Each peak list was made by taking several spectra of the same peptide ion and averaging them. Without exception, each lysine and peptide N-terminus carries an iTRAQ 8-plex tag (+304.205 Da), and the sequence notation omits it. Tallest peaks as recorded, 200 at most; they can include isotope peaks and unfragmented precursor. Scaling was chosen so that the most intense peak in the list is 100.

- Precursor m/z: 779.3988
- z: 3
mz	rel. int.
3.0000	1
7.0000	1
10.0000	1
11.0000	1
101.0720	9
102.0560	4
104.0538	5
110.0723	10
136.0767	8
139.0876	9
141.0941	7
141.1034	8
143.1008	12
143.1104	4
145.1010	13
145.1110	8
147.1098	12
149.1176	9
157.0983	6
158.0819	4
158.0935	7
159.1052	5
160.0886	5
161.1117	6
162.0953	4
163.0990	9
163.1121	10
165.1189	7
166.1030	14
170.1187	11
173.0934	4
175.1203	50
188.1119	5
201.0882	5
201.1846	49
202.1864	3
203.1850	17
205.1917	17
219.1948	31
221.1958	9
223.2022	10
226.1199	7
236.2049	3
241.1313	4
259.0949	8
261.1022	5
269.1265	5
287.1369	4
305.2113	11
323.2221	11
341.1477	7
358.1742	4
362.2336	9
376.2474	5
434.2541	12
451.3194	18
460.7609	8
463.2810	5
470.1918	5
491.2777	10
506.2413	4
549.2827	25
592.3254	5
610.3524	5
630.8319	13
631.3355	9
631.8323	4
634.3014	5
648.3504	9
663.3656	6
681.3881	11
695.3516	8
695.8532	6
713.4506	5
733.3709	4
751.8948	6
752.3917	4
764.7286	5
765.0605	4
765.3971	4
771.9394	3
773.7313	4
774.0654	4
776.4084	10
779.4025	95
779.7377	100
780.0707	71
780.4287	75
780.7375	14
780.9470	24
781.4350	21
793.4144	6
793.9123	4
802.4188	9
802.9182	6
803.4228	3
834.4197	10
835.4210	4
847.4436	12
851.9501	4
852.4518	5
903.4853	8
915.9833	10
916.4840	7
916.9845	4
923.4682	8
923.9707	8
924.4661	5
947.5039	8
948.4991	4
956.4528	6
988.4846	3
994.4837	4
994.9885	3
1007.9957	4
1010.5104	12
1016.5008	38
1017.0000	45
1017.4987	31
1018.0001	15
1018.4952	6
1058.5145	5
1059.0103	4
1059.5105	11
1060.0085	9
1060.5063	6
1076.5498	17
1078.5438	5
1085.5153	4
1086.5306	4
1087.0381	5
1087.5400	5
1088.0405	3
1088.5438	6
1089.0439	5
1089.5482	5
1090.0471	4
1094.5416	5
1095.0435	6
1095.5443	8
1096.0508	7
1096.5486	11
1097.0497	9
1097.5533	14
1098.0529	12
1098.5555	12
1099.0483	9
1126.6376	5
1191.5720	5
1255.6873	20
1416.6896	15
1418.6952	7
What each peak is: 101.0720: imm Q, 102.0560: imm E, 104.0538: imm M, 158.0935: y1-NH3, 175.1203: y1, 287.1369: y2-NH3, 305.2113: cleaved tag, 341.1477: internal-PQD, 358.1742: y3-NH3, 362.2336: b1, 460.7609: b6++, 463.2810: a2, 470.1918: internal-PQDE, 491.2777: b2, 506.2413: y4, 592.3254: b3, 630.8319: b9++, 631.3355: b9++ isotope, 631.8323: b9++ 2nd isotope, 634.3014: y5, 663.3656: b4, 695.3516: b10++, 695.8532: b10++ isotope, 733.3709: y6, 751.8948: b11++, 752.3917: b11++ isotope, 773.7313: precursor-NH3+++, 774.0654: precursor-NH3+++ isotope, 779.4025: precursor+++, 779.7377: precursor+++ isotope, 780.0707: precursor+++ 2nd isotope, 793.4144: b12-H2O++, 793.9123: b12-H2O++ isotope, 802.4188: b12++, 802.9182: b12++ isotope, 803.4228: b12++ 2nd isotope, 834.4197: y7, 835.4210: y7 isotope, 851.9501: b13++, 852.4518: b13++ isotope, 903.4853: b6-NH3, 915.9833: b14++, 916.4840: b14++ isotope, 916.9845: b14++ 2nd isotope, 923.4682: y16++, 923.9707: y16++ isotope, 924.4661: y16++ 2nd isotope, 947.5039: y8, 948.4991: y8 isotope, 1059.5105: y9-NH3, 1060.5063: y9-NH3 isotope, 1076.5498: y9, 1191.5720: y10, 1416.6896: y12
Leading candidate: GETATRPQDEITVQMAER - almost certain
Modifications: only the fixed ones
Molecular formula: C89[13C]7H162N29[15N]O35S
Calculated mass: 2335.1745 Da
Source protein: Exoribonuclease 2 (rnb, P30850)
Protein positions: 517-534
Organism: Escherichia coli
Order not shown by the fragments: T5-R6, P7-Q8, M15-E17

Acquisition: The biological material was derived from Escherichia coli. Precursor fragmentation: HCD.